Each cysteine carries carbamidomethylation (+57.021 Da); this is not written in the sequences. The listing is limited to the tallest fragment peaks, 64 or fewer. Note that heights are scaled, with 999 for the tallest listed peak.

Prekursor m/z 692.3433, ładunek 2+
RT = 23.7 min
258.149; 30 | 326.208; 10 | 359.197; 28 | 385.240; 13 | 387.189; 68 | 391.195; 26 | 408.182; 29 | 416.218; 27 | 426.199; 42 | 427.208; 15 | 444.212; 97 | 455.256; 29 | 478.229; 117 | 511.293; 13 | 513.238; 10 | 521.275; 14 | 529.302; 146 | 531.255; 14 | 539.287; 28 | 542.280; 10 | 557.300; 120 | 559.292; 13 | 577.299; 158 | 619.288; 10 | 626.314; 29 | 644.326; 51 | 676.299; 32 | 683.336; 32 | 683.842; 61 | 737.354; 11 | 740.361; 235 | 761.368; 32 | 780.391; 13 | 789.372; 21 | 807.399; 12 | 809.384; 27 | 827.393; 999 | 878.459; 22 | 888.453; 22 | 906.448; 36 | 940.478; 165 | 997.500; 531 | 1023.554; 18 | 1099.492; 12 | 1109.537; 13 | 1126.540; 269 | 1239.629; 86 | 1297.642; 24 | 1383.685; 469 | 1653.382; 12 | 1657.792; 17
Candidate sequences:
1) SGLEGISYVSESR [0.99]
Mods: none
Chemical formula: C58H94N16O23
Error: +3.1 ppm
Share of listed intensity explained: 89%
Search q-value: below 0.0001
Order not fixed by the main ion series: S1-G2, E11-R13
Peak assignments: 827.393 -> y7 | 997.500 -> y9 | 1383.685 -> prec | 1126.540 -> y10 | 740.361 -> y6 | 940.478 -> y8 | 577.299 -> y5 | 529.302 -> a6 | 557.300 -> b6 | 478.229 -> y4 | 444.212 -> b5 | 1239.629 -> y11 | 387.189 -> b4 | 644.326 -> b7 | 426.199 -> b5-H2O | 683.336 -> prec-H2O²⁺ | 258.149 -> b3 | 626.314 -> b7-H2O | 359.197 -> a4 | 539.287 -> b6-H2O | 809.384 -> y7-H2O | 416.218 -> a5 | 391.195 -> y3 | 888.453 -> b9-H2O | 789.372 -> b8-H2O | 559.292 -> y5-H2O | 807.399 -> b8

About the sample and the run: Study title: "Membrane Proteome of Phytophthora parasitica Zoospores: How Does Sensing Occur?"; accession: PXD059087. Organism of origin: Phytophthora nicotianae. Conditions of this sample: material: zoospore flagella membrane fraction; time: zoospore stage; medium: V8 liquid medium, then 2% water agar for 7 days, zoospores released in water; extract: membrane-enriched (Mem-PER), SDS-PAGE gel band in-gel tryptic digest. The sample was digested using trypsin. Analysis was carried out on timsTOF Pro.